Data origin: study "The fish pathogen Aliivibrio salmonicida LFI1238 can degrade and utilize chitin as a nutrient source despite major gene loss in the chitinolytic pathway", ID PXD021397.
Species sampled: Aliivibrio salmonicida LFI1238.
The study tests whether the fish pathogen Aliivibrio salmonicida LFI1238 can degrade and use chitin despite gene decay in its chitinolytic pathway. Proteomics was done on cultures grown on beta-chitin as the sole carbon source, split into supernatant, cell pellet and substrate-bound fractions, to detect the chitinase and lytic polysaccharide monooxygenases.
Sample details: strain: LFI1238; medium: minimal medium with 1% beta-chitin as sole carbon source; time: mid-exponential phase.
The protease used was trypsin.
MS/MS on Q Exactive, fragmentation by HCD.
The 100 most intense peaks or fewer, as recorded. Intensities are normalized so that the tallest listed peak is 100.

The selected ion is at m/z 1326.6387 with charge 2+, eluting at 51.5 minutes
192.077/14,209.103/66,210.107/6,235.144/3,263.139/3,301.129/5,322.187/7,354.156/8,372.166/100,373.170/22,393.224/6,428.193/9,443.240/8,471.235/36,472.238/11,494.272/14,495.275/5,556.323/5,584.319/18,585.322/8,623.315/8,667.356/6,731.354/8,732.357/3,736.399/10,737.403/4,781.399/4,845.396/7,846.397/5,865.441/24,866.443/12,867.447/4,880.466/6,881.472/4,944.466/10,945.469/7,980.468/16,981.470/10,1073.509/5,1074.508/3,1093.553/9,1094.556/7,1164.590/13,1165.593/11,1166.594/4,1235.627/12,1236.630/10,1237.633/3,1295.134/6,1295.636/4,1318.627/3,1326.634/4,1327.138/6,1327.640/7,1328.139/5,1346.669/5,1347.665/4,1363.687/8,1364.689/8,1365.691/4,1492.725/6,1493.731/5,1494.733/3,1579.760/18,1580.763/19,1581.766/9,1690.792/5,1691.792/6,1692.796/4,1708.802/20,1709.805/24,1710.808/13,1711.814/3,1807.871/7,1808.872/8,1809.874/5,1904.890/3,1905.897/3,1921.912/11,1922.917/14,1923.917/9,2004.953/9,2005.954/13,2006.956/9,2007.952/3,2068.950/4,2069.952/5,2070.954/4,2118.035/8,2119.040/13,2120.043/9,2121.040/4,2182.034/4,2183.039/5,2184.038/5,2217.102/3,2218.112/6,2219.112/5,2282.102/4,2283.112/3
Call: AHYVLM[Oxidation]NVESEQAAIDELETAFR
Estimated confidence: 0.99
Next best: none close
Mods: oxidation on M6
Monoisotopic mass: 2651.2537 Da
Mass error: +3.4 ppm
Matched intensity: 95%
Bonds covered: 20 of 22
Protein match: Small ribosomal subunit protein bS6 (rpsF, B6EMP6)
Position in protein: 57-79
Protein's organism: Aliivibrio salmonicida
Fragment assignments:
mz,ion
209.10,b2
210.11,b2 M+1
235.14,internal YV-CO
263.14,internal YV
301.13,internal HY
322.19,y2
354.16,b3-H2O
372.17,b3
373.17,b3 M+1
393.22,y3
443.24,a4
471.24,b4
472.24,b4 M+1
494.27,y4
495.28,y4 M+1
556.32,a5
584.32,b5
585.32,b5 M+1
623.32,y5
667.36,b6-CH4SO
731.35,b6
732.36,b6 M+1
736.40,y6
737.40,y6 M+1
781.40,b7-CH4SO
845.40,b7
846.40,b7 M+1
865.44,y7
866.44,y7 M+1
867.45,y7 M+2
880.47,b8-CH4SO
881.47,b8-CH4SO M+1
944.47,b8
945.47,b8 M+1
980.47,y8
981.47,y8 M+1
1073.51,b9
1074.51,b9 M+1
1093.55,y9
1094.56,y9 M+1
1164.59,y10
1165.59,y10 M+1
1166.59,y10 M+2
1235.63,y11
1236.63,y11 M+1
1237.63,y11 M+2
1326.63,precursor++
1327.14,precursor++ M+1
1327.64,precursor++ M+2
1328.14,precursor++ M+3
1346.67,y12-NH3
1347.67,y12-NH3 M+1
1363.69,y12
1364.69,y12 M+1
1365.69,y12 M+2
1492.73,y13
1493.73,y13 M+1
1494.73,y13 M+2
1579.76,y14
1580.76,y14 M+1
1581.77,y14 M+2
1690.79,y15-H2O
1691.79,y15-H2O M+1
1692.80,y15-H2O M+2
1708.80,y15
1709.81,y15 M+1
1710.81,y15 M+2
1711.81,y15 M+3
1807.87,y16
1808.87,y16 M+1
1809.87,y16 M+2
1904.89,y17-NH3
1905.90,y17-NH3 M+1
1921.91,y17
1922.92,y17 M+1
1923.92,y17 M+2
2004.95,y18-CH4SO
2005.95,y18-CH4SO M+1
2006.96,y18-CH4SO M+2
2007.95,y18-CH4SO M+3
2068.95,y18
2069.95,y18 M+1
2070.95,y18 M+2
2118.04,y19-CH4SO
2119.04,y19-CH4SO M+1
2120.04,y19-CH4SO M+2
2121.04,y19-CH4SO M+3
2182.03,y19
2183.04,y19 M+1
2184.04,y19 M+2
2217.10,y20-CH4SO
2218.11,y20-CH4SO M+1
2219.11,y20-CH4SO M+2